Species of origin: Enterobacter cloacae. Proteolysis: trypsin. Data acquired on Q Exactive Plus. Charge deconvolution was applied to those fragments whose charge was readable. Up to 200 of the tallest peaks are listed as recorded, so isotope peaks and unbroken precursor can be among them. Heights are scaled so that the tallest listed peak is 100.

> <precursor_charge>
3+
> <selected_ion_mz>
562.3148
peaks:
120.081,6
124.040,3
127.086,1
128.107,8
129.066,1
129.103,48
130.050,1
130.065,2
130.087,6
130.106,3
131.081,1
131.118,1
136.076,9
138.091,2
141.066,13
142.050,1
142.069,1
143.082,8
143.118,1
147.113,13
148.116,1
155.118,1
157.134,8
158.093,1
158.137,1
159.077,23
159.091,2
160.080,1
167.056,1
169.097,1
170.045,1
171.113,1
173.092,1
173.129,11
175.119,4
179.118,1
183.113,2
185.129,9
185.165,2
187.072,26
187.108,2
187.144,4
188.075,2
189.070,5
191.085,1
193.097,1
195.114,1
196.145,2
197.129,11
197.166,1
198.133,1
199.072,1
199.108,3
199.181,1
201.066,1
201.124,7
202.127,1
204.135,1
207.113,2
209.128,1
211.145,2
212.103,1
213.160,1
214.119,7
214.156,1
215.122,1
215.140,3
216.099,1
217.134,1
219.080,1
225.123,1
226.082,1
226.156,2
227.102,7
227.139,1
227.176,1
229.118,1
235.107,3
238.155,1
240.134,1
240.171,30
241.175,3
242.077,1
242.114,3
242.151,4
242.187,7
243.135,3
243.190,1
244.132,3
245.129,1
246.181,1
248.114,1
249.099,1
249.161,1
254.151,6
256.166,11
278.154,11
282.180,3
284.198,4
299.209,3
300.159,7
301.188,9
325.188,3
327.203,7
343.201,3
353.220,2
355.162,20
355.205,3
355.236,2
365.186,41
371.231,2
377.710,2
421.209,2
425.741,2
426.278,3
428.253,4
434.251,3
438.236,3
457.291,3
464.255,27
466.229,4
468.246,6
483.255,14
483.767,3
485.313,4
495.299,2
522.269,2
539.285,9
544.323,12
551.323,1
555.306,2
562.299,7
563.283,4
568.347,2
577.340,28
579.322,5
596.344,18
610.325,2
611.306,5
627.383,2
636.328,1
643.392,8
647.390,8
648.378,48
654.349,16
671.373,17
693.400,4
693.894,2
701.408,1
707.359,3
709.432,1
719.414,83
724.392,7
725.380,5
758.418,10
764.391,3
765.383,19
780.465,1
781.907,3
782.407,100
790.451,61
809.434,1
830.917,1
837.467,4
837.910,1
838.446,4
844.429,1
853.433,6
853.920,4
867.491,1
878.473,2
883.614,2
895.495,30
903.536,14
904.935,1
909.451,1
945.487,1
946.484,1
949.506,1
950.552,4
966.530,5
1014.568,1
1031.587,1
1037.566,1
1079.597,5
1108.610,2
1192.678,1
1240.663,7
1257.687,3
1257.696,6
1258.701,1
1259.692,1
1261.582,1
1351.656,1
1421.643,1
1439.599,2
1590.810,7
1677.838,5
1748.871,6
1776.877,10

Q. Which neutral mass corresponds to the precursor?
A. 1683.923 Da, the result of (m/z minus 1.00728) times 3.

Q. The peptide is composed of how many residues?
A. Peptide length = 16 residues.

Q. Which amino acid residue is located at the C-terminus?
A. Lysine, K.

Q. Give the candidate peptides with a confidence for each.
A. GELKPEQLAAALVSMK (firm)

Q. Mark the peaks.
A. 129.103 y(1)-H2O, 130.087 y(1)-NH3, 143.082 int AA, 147.113 y(1), 148.116 y(1) isotope, 157.134 int LA-CO, 158.137 int LA-CO isotope, 159.077 a(2), 160.080 a(2) isotope, 169.097 int VS-H2O, 185.129 int LA, 185.165 int LV-CO, 187.072 b(2), 187.108 int VS, 188.075 b(2) isotope, 191.085 int SM-CO, 199.108 int PE-CO, 213.160 int LV, 214.119 int AAA, 214.156 int QL-CO, 215.122 int AAA isotope, 215.140 int EL-CO, 219.080 int SM, 225.123 int EL-H2O, 226.156 int KP, 227.102 int PE, 242.151 int QL, 242.187 int LK, 243.135 int EL, 243.190 int LK isotope, 254.151 b(5)-H2O++, 256.166 int LAA, 278.154 y(2), 284.198 int ALV, 300.159 b(3), 327.203 int LAAA, 353.220 int ELK-H2O, 355.162 int PEQ, 355.236 int AALV, 365.186 y(3), 371.231 int ELK, 428.253 b(4), 464.255 y(4), 468.246 int PEQL, 483.255 int KPEQ, 483.767 b(9)++, 539.285 int PEQLA, 577.340 y(5), 610.325 int PEQLAA, 648.378 y(6), 654.349 b(6), 693.400 y(13)++, 701.408 y(7)-H2O, 719.414 y(7), 764.391 b(7)-H2O, 765.383 b(7)-NH3, 782.407 b(7), 790.451 y(8), 867.491 a(8), 878.473 b(8)-NH3, 895.495 b(8), 903.536 y(9), 949.506 b(9)-NH3, 966.530 b(9), 1014.568 y(10)-NH3, 1031.587 y(10), 1037.566 b(10), 1108.610 b(11), 1240.663 y(12)-NH3, 1257.687 y(12), 1258.701 y(12) isotope

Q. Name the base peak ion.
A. m/z 782.407 is b(7): the first 7 residues (GELKPEQ), charge 1+.

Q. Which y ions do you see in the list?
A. y1, y2, y3, y4, y5, y6, y7, y8, y9, y10, y12 and y13.